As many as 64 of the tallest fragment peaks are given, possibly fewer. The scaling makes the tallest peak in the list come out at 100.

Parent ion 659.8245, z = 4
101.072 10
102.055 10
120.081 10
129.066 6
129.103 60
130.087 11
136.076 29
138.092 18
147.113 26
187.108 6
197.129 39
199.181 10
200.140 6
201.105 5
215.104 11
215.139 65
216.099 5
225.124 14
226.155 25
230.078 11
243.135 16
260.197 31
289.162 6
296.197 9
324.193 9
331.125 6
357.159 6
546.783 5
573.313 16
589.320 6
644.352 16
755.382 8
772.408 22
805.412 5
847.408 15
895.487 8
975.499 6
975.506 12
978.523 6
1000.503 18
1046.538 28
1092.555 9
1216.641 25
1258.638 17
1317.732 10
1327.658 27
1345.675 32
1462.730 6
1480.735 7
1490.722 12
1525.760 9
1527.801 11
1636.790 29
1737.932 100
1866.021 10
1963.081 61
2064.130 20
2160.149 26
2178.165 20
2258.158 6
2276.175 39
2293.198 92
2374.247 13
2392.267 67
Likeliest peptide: RGFGILNHTFDSYQPMQAGQVGGR [fairly high]
PTMs: none; Elemental formula: C115H174N36O34S; Cleavages seen: 8 of 23; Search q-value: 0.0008; Protein: Large ribosomal subunit assembly factor BipA (bipA, O07631); Organism: Bacillus subtilis; Measured neutral mass: 2635.269 Da; Order not shown by the fragments: R1-H8, T9-D11, Y13-Q14, P15-M16, G19-V21, G22-R24
Matched peaks:
101.072 10 imm. Q
102.055 10 none
120.081 10 imm. F
129.066 6 none
129.103 60 none
130.087 11 none
136.076 29 imm. Y
138.092 18 none
147.113 26 none
187.108 6 none
197.129 39 none
199.181 10 none
200.140 6 none
201.105 5 none
215.104 11 none
215.139 65 none
216.099 5 none
225.124 14 none
226.155 25 none
230.078 11 none
243.135 16 none
260.197 31 none
289.162 6 y3
296.197 9 none
324.193 9 none
331.125 6 none
357.159 6 internal QPM
546.783 5 none
573.313 16 y6
589.320 6 none
644.352 16 y7
755.382 8 y8-NH3
772.408 22 y8
805.412 5 none
847.408 15 none
895.487 8 b8
975.499 6 none
975.506 12 none
978.523 6 b9-H2O
1000.503 18 y10
1046.538 28 none
1092.555 9 none
1216.641 25 none
1258.638 17 b11
1317.732 10 none
1327.658 27 b12-H2O
1345.675 32 b12
1462.730 6 none
1480.735 7 none
1490.722 12 b13-H2O
1525.760 9 none
1527.801 11 none
1636.790 29 b14
1737.932 100 none
1866.021 10 none
1963.081 61 none
2064.130 20 none
2160.149 26 none
2178.165 20 none
2258.158 6 none
2276.175 39 none
2293.198 92 none
2374.247 13 none
2392.267 67 none

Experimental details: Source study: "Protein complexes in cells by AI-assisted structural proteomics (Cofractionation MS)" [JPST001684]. Sample: Bacillus subtilis subsp. subtilis str. 168. The sample: strain: 168. Proteins were proteolysed with trypsin. MS/MS acquired on Q Exactive.